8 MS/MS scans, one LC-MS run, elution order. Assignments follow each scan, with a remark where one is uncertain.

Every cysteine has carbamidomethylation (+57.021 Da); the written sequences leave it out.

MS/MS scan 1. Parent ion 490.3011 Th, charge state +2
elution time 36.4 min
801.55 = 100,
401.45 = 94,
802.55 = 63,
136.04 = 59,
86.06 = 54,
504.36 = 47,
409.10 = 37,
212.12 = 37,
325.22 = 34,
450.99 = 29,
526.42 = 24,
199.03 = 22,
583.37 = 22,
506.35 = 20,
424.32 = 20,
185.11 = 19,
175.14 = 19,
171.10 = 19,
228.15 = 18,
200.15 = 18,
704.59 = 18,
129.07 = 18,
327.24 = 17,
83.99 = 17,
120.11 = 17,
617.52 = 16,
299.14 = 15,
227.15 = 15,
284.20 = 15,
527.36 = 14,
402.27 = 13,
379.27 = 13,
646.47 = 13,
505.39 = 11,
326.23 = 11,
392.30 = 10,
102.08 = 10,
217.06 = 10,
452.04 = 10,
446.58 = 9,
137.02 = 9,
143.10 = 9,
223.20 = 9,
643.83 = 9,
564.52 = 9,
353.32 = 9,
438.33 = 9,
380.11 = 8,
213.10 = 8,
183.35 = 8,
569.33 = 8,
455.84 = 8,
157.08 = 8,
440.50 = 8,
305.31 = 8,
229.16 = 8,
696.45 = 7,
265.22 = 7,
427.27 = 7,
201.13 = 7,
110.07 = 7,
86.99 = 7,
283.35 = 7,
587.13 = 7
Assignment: AVLLGELHK (50%)
Ions assigned:
801.55 = 100 [unassigned],
401.45 = 94 [unassigned],
802.55 = 63 [unassigned],
136.04 = 59 [unassigned],
86.06 = 54 [L/I immonium],
504.36 = 47 [unassigned],
409.10 = 37 [unassigned],
212.12 = 37 [unassigned],
325.22 = 34 [unassigned],
450.99 = 29 [unassigned],
526.42 = 24 [y4+],
199.03 = 22 [unassigned],
583.37 = 22 [y5+ or b6+],
506.35 = 20 [unassigned],
424.32 = 20 [unassigned],
185.11 = 19 [unassigned],
175.14 = 19 [unassigned],
171.10 = 19 [b2+],
228.15 = 18 [unassigned],
200.15 = 18 [unassigned],
704.59 = 18 [unassigned],
129.07 = 18 [y1-H2O+],
327.24 = 17 [unassigned],
83.99 = 17 [unassigned],
120.11 = 17 [unassigned],
617.52 = 16 [unassigned],
299.14 = 15 [unassigned],
227.15 = 15 [unassigned],
284.20 = 15 [y2+ or b3+],
527.36 = 14 [unassigned],
402.27 = 13 [unassigned],
379.27 = 13 [b4-H2O+ or y3-H2O+],
646.47 = 13 [unassigned],
505.39 = 11 [unassigned],
326.23 = 11 [unassigned],
392.30 = 10 [unassigned],
102.08 = 10 [unassigned],
217.06 = 10 [unassigned],
452.04 = 10 [unassigned],
446.58 = 9 [unassigned],
137.02 = 9 [unassigned],
143.10 = 9 [a2+],
223.20 = 9 [unassigned],
643.83 = 9 [unassigned],
564.52 = 9 [unassigned],
353.32 = 9 [unassigned],
438.33 = 9 [unassigned],
380.11 = 8 [unassigned],
213.10 = 8 [unassigned],
183.35 = 8 [unassigned],
569.33 = 8 [unassigned],
455.84 = 8 [unassigned],
157.08 = 8 [unassigned],
440.50 = 8 [unassigned],
305.31 = 8 [unassigned],
229.16 = 8 [unassigned],
696.45 = 7 [unassigned],
265.22 = 7 [unassigned],
427.27 = 7 [unassigned],
201.13 = 7 [unassigned],
110.07 = 7 [H immonium],
86.99 = 7 [unassigned],
283.35 = 7 [y5-H2O++],
587.13 = 7 [unassigned]

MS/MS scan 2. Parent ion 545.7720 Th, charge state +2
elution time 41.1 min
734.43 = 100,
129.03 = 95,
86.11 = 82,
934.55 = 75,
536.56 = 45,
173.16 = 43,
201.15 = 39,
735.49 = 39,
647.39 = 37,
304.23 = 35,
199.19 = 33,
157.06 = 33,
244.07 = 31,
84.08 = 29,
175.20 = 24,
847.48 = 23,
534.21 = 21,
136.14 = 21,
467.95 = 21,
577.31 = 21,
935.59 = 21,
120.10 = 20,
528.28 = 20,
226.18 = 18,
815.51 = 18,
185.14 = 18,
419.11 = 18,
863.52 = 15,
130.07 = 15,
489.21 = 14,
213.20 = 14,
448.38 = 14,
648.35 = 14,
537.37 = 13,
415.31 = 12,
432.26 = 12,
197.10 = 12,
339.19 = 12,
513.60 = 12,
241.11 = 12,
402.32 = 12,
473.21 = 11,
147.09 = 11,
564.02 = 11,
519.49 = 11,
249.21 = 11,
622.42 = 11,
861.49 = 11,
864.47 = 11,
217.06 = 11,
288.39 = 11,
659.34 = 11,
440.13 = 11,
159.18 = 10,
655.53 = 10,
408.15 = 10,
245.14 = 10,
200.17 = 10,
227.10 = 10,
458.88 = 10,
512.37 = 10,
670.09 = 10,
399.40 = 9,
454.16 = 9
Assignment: GVSLSLDDER (99%)
Ions assigned:
734.43 = 100 [y6+],
129.03 = 95 [a2+],
86.11 = 82 [L/I immonium],
934.55 = 75 [y8+],
536.56 = 45 [precursor-H2O++],
173.16 = 43 [unassigned],
201.15 = 39 [unassigned],
735.49 = 39 [y6+ isotope],
647.39 = 37 [y5+],
304.23 = 35 [y2+],
199.19 = 33 [unassigned],
157.06 = 33 [b2+],
244.07 = 31 [b3+],
84.08 = 29 [unassigned],
175.20 = 24 [y1+],
847.48 = 23 [y7+],
534.21 = 21 [y4+],
136.14 = 21 [unassigned],
467.95 = 21 [y8++],
577.31 = 21 [unassigned],
935.59 = 21 [y8+ isotope],
120.10 = 20 [unassigned],
528.28 = 20 [unassigned],
226.18 = 18 [b3-H2O+],
815.51 = 18 [unassigned],
185.14 = 18 [unassigned],
419.11 = 18 [y3+],
863.52 = 15 [unassigned],
130.07 = 15 [unassigned],
489.21 = 14 [unassigned],
213.20 = 14 [unassigned],
448.38 = 14 [unassigned],
648.35 = 14 [y5+ isotope],
537.37 = 13 [unassigned],
415.31 = 12 [unassigned],
432.26 = 12 [unassigned],
197.10 = 12 [unassigned],
339.19 = 12 [b4-H2O+],
513.60 = 12 [unassigned],
241.11 = 12 [unassigned],
402.32 = 12 [unassigned],
473.21 = 11 [unassigned],
147.09 = 11 [unassigned],
564.02 = 11 [unassigned],
519.49 = 11 [unassigned],
249.21 = 11 [unassigned],
622.42 = 11 [unassigned],
861.49 = 11 [unassigned],
864.47 = 11 [unassigned],
217.06 = 11 [unassigned],
288.39 = 11 [unassigned],
659.34 = 11 [unassigned],
440.13 = 11 [unassigned],
159.18 = 10 [unassigned],
655.53 = 10 [unassigned],
408.15 = 10 [unassigned],
245.14 = 10 [unassigned],
200.17 = 10 [unassigned],
227.10 = 10 [unassigned],
458.88 = 10 [unassigned],
512.37 = 10 [unassigned],
670.09 = 10 [unassigned],
399.40 = 9 [unassigned],
454.16 = 9 [unassigned]

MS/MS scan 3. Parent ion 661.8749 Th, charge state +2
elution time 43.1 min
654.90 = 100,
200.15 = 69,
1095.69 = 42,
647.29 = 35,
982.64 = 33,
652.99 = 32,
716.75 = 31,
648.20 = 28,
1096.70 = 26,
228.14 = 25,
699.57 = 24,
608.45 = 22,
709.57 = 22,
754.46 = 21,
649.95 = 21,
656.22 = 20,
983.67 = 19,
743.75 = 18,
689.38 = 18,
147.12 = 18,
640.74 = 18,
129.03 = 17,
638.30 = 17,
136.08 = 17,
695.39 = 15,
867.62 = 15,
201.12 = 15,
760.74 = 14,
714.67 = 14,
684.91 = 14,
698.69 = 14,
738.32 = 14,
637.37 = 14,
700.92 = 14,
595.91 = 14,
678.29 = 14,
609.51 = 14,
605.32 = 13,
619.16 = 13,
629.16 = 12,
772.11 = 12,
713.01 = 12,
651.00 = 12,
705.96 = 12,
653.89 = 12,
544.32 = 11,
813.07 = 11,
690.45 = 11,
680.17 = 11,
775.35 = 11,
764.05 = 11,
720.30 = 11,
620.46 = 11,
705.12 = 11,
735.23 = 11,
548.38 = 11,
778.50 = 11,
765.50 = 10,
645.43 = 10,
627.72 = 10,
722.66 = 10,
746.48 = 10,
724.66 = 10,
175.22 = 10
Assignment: NIIDLQQTHIK (85%)
Ions assigned:
654.90 = 100 [unassigned],
200.15 = 69 [a2+],
1095.69 = 42 [y9+],
647.29 = 35 [unassigned],
982.64 = 33 [y8+],
652.99 = 32 [precursor-H2O++],
716.75 = 31 [unassigned],
648.20 = 28 [unassigned],
1096.70 = 26 [y9+ isotope],
228.14 = 25 [b2+],
699.57 = 24 [unassigned],
608.45 = 22 [unassigned],
709.57 = 22 [unassigned],
754.46 = 21 [y6+],
649.95 = 21 [unassigned],
656.22 = 20 [unassigned],
983.67 = 19 [y8+ isotope],
743.75 = 18 [unassigned],
689.38 = 18 [unassigned],
147.12 = 18 [y1+],
640.74 = 18 [unassigned],
129.03 = 17 [unassigned],
638.30 = 17 [unassigned],
136.08 = 17 [unassigned],
695.39 = 15 [unassigned],
867.62 = 15 [y7+],
201.12 = 15 [unassigned],
760.74 = 14 [unassigned],
714.67 = 14 [unassigned],
684.91 = 14 [unassigned],
698.69 = 14 [unassigned],
738.32 = 14 [unassigned],
637.37 = 14 [unassigned],
700.92 = 14 [unassigned],
595.91 = 14 [unassigned],
678.29 = 14 [unassigned],
609.51 = 14 [unassigned],
605.32 = 13 [unassigned],
619.16 = 13 [unassigned],
629.16 = 12 [unassigned],
772.11 = 12 [unassigned],
713.01 = 12 [unassigned],
651.00 = 12 [unassigned],
705.96 = 12 [unassigned],
653.89 = 12 [unassigned],
544.32 = 11 [unassigned],
813.07 = 11 [unassigned],
690.45 = 11 [unassigned],
680.17 = 11 [unassigned],
775.35 = 11 [unassigned],
764.05 = 11 [unassigned],
720.30 = 11 [unassigned],
620.46 = 11 [unassigned],
705.12 = 11 [unassigned],
735.23 = 11 [unassigned],
548.38 = 11 [y9++],
778.50 = 11 [unassigned],
765.50 = 10 [unassigned],
645.43 = 10 [unassigned],
627.72 = 10 [unassigned],
722.66 = 10 [unassigned],
746.48 = 10 [unassigned],
724.66 = 10 [unassigned],
175.22 = 10 [unassigned]

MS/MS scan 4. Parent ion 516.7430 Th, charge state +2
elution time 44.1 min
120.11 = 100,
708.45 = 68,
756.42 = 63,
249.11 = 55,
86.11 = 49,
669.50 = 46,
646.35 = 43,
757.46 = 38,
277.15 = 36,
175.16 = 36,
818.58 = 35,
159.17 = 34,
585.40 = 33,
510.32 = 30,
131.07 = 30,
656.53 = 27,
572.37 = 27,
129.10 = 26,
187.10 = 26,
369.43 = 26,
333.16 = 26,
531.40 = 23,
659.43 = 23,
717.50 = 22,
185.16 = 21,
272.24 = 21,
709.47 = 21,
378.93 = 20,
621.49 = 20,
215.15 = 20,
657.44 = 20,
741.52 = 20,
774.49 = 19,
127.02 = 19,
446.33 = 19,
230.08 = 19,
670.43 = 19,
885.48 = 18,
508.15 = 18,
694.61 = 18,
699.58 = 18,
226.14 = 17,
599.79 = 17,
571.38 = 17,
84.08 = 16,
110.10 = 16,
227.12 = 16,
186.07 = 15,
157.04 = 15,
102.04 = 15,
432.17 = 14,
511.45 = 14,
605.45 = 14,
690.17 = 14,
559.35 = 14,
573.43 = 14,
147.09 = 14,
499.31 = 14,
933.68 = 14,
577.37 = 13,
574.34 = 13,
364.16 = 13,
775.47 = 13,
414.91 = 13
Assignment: FESPSYFR (80%)
Ions assigned:
120.11 = 100 [unassigned],
708.45 = 68 [unassigned],
756.42 = 63 [y6+],
249.11 = 55 [a2+],
86.11 = 49 [unassigned],
669.50 = 46 [y5+],
646.35 = 43 [unassigned],
757.46 = 38 [y6+ isotope],
277.15 = 36 [b2+],
175.16 = 36 [y1+],
818.58 = 35 [unassigned],
159.17 = 34 [unassigned],
585.40 = 33 [unassigned],
510.32 = 30 [unassigned],
131.07 = 30 [unassigned],
656.53 = 27 [unassigned],
572.37 = 27 [y4+],
129.10 = 26 [unassigned],
187.10 = 26 [unassigned],
369.43 = 26 [unassigned],
333.16 = 26 [unassigned],
531.40 = 23 [unassigned],
659.43 = 23 [unassigned],
717.50 = 22 [unassigned],
185.16 = 21 [unassigned],
272.24 = 21 [unassigned],
709.47 = 21 [unassigned],
378.93 = 20 [y6++],
621.49 = 20 [unassigned],
215.15 = 20 [unassigned],
657.44 = 20 [unassigned],
741.52 = 20 [unassigned],
774.49 = 19 [unassigned],
127.02 = 19 [unassigned],
446.33 = 19 [unassigned],
230.08 = 19 [unassigned],
670.43 = 19 [y5+ isotope],
885.48 = 18 [y7+],
508.15 = 18 [unassigned],
694.61 = 18 [unassigned],
699.58 = 18 [unassigned],
226.14 = 17 [unassigned],
599.79 = 17 [unassigned],
571.38 = 17 [unassigned],
84.08 = 16 [unassigned],
110.10 = 16 [unassigned],
227.12 = 16 [unassigned],
186.07 = 15 [unassigned],
157.04 = 15 [unassigned],
102.04 = 15 [unassigned],
432.17 = 14 [unassigned],
511.45 = 14 [unassigned],
605.45 = 14 [unassigned],
690.17 = 14 [unassigned],
559.35 = 14 [unassigned],
573.43 = 14 [unassigned],
147.09 = 14 [unassigned],
499.31 = 14 [unassigned],
933.68 = 14 [unassigned],
577.37 = 13 [unassigned],
574.34 = 13 [unassigned],
364.16 = 13 [b3+],
775.47 = 13 [unassigned],
414.91 = 13 [unassigned]

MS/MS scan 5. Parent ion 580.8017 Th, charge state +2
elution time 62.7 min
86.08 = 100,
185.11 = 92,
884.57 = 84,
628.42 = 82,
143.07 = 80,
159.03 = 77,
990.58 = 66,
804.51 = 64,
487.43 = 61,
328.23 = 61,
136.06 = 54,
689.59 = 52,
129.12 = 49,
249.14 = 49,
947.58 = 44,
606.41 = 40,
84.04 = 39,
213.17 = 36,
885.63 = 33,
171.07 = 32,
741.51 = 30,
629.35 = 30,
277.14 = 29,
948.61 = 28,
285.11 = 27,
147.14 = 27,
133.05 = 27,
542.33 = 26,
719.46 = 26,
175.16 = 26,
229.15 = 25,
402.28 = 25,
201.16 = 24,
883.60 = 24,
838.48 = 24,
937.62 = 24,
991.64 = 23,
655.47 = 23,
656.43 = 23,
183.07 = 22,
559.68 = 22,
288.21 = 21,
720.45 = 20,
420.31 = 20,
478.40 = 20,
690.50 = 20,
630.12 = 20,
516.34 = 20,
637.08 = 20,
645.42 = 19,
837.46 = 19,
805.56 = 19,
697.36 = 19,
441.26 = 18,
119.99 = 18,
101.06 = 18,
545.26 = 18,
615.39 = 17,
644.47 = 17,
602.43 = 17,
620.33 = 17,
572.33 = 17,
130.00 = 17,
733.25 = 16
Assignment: AVWDSAEAALK (98%)
Ions assigned:
86.08 = 100 [L/I immonium],
185.11 = 92 [unassigned],
884.57 = 84 [unassigned],
628.42 = 82 [unassigned],
143.07 = 80 [a2+],
159.03 = 77 [W immonium],
990.58 = 66 [y9+],
804.51 = 64 [y8+],
487.43 = 61 [unassigned],
328.23 = 61 [unassigned],
136.06 = 54 [unassigned],
689.59 = 52 [y7+],
129.12 = 49 [y1-H2O+],
249.14 = 49 [unassigned],
947.58 = 44 [unassigned],
606.41 = 40 [unassigned],
84.04 = 39 [unassigned],
213.17 = 36 [unassigned],
885.63 = 33 [unassigned],
171.07 = 32 [b2+],
741.51 = 30 [b7-H2O+],
629.35 = 30 [unassigned],
277.14 = 29 [unassigned],
948.61 = 28 [unassigned],
285.11 = 27 [unassigned],
147.14 = 27 [y1+],
133.05 = 27 [unassigned],
542.33 = 26 [unassigned],
719.46 = 26 [unassigned],
175.16 = 26 [unassigned],
229.15 = 25 [unassigned],
402.28 = 25 [y4+],
201.16 = 24 [unassigned],
883.60 = 24 [b9-H2O+],
838.48 = 24 [unassigned],
937.62 = 24 [unassigned],
991.64 = 23 [y9+ isotope],
655.47 = 23 [unassigned],
656.43 = 23 [unassigned],
183.07 = 22 [unassigned],
559.68 = 22 [unassigned],
288.21 = 21 [unassigned],
720.45 = 20 [unassigned],
420.31 = 20 [unassigned],
478.40 = 20 [unassigned],
690.50 = 20 [y7+ isotope],
630.12 = 20 [unassigned],
516.34 = 20 [unassigned],
637.08 = 20 [unassigned],
645.42 = 19 [unassigned],
837.46 = 19 [unassigned],
805.56 = 19 [y8+ isotope],
697.36 = 19 [unassigned],
441.26 = 18 [unassigned],
119.99 = 18 [unassigned],
101.06 = 18 [unassigned],
545.26 = 18 [unassigned],
615.39 = 17 [unassigned],
644.47 = 17 [unassigned],
602.43 = 17 [y6+],
620.33 = 17 [unassigned],
572.33 = 17 [unassigned],
130.00 = 17 [unassigned],
733.25 = 16 [unassigned]

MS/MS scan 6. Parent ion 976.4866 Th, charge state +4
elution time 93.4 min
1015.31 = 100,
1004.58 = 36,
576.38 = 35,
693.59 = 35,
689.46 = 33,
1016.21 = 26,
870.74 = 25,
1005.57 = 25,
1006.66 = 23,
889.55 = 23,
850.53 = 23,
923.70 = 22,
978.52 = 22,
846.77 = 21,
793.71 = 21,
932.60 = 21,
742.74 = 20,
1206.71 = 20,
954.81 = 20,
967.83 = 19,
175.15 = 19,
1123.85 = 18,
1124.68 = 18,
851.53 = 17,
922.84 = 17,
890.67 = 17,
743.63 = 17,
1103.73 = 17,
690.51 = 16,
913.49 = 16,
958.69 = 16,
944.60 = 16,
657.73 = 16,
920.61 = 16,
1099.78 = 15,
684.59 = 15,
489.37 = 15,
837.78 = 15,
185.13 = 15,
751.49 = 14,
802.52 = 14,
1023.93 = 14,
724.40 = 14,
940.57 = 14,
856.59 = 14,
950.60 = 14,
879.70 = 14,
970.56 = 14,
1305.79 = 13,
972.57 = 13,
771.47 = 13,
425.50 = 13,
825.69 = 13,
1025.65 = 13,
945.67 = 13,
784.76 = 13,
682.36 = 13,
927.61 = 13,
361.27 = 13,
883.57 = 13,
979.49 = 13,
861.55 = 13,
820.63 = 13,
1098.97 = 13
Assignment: no peptide assigned

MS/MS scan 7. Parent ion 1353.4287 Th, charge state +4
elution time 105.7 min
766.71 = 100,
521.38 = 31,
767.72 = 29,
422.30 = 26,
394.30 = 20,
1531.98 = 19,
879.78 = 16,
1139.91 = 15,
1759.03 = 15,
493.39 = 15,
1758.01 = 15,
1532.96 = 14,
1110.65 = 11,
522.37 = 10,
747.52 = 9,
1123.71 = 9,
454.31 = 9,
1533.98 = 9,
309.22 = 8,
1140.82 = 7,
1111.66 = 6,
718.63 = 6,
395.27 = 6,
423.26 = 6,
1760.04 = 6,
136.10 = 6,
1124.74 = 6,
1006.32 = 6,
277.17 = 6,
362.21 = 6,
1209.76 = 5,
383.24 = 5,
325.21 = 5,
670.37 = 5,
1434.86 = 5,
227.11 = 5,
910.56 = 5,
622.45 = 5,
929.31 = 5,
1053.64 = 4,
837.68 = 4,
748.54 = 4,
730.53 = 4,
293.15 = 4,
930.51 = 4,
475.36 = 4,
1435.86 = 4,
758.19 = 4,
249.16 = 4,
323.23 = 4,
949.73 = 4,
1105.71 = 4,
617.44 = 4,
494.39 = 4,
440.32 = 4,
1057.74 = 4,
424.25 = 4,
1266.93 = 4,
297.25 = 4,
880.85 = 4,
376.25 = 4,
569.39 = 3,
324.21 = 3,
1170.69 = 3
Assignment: unassigned

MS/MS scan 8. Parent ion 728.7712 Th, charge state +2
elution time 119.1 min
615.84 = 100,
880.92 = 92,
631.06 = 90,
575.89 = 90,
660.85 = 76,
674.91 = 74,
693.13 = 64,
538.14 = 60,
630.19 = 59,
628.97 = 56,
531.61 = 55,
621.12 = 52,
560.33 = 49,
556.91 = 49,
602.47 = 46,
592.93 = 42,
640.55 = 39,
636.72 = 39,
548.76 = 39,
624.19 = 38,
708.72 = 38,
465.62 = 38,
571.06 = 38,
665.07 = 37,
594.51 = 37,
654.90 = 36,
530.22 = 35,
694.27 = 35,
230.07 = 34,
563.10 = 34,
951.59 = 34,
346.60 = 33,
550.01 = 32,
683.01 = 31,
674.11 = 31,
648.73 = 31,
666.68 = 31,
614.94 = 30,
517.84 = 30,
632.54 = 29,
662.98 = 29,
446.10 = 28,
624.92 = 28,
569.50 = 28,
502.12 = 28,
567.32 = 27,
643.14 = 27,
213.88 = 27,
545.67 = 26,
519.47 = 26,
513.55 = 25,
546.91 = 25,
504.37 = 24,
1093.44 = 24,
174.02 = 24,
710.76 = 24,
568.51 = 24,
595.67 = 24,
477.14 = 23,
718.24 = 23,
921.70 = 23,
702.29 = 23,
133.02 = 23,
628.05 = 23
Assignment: no confident match

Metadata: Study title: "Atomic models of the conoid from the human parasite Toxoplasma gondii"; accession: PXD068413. Sample organism: Toxoplasma gondii. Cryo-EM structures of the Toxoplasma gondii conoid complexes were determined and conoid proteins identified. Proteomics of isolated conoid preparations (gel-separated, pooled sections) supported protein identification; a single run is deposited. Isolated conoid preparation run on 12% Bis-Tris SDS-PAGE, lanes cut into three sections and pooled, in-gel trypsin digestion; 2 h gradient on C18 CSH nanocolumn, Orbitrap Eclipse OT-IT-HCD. Proteolysis: trypsin. Which instrument? Orbitrap Eclipse. MS2 resolution: low (0.5 m/z tolerance).